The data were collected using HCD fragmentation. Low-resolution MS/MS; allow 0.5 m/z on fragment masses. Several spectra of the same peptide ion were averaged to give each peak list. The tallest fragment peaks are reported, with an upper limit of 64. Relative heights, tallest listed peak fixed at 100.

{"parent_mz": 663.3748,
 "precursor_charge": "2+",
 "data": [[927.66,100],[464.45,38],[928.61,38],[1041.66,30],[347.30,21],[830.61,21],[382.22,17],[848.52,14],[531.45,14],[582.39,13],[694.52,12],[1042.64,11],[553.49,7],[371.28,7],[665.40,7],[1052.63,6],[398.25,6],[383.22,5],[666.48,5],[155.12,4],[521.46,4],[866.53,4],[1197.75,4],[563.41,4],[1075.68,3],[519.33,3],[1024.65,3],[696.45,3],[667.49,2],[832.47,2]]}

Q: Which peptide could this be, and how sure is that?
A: QGVNPGELAIISK [0.99]

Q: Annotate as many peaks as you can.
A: y3 (347.30); y5 (531.45); y8 (830.61); y9 (927.66); y9++ (464.45); y10 (1041.66); y10++ (521.46); y12 (1197.75); b6 (553.49); b9 (866.53); y10-NH3 (1024.65); b4-NH3 (382.22); b7-NH3 (665.40); b9-H2O (848.52); b11-NH3 (1075.68); a4 (371.28); b4-NH3 isotope (383.22); y9 isotope (928.61); y10 isotope (1042.64)

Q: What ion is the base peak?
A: For m/z 927.66, the assignment is y9: the last 9 residues (PGELAIISK), charge 1+.

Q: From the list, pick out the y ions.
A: y3, y5, y8, y9, y10 and y12.

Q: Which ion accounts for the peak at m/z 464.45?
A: What appears at m/z 464.45 is y9++, namely the last 9 residues (PGELAIISK), charge 2+.

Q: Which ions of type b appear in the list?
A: b6 and b9.